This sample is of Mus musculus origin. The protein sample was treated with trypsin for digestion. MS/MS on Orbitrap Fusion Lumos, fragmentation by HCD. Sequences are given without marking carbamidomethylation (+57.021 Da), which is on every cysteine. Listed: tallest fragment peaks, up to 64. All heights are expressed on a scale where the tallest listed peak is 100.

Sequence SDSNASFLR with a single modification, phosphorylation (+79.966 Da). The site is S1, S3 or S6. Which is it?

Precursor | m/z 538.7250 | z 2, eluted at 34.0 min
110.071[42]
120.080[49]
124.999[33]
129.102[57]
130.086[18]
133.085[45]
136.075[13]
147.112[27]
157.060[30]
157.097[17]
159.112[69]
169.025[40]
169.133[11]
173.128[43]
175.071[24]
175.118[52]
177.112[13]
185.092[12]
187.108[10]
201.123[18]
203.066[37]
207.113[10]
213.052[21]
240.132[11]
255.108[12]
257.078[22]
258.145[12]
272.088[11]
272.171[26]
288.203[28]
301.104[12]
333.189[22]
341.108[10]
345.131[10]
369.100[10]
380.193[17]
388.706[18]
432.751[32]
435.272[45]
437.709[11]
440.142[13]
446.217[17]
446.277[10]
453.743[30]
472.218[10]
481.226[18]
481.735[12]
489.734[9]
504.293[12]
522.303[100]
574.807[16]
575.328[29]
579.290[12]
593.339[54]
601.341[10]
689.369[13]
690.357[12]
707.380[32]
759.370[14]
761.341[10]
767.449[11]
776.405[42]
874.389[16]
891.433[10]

The location is S3: SDS(+79.97)NASFLR. The ions b2 at 203.066 and y7 at 874.389 fit S3 and not S1. Compatible with y4 at 522.303, y5 at 593.339 and y6 at 707.380: S3. Not compatible: S6.

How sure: firm
Peak labels: 120.080 is immonium F; 175.071 is a2; 175.118 is y1; 203.066 is b2; 272.088 is b3-H3PO4; 288.203 is y2; 388.706 is y7-H3PO4^2+; 435.272 is y3; 446.217 is y8-H3PO4^2+; 489.734 is parent-H3PO4^2+; 504.293 is y4-H2O; 522.303 is y4; 575.328 is y5-H2O; 593.339 is y5; 689.369 is y6-H2O; 690.357 is y6-NH3; 707.380 is y6; 776.405 is y7-H3PO4; 874.389 is y7; 891.433 is y8-H3PO4